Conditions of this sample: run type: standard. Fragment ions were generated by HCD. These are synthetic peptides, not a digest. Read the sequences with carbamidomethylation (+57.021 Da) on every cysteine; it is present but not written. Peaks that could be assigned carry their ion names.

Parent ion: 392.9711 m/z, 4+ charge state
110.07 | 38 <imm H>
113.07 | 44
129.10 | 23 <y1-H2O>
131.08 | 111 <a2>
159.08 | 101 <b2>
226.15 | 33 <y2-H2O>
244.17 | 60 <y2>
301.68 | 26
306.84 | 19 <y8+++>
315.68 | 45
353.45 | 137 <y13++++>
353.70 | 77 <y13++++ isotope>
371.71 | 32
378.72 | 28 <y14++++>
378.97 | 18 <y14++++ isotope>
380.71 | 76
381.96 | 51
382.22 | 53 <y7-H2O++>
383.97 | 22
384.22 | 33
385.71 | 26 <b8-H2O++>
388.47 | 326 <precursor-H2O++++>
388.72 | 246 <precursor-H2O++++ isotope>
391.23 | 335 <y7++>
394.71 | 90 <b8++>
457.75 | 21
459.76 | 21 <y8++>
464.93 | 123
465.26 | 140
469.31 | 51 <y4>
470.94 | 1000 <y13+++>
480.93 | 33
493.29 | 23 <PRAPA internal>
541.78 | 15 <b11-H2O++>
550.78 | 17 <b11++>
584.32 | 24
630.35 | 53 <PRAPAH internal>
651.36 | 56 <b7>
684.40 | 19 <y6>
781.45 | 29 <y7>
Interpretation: GTPRAPAHPSQPKPK, 0.90
Modifications: none | Molecular formula: C69H113N23O19 | Precursor mass error: -1.9 ppm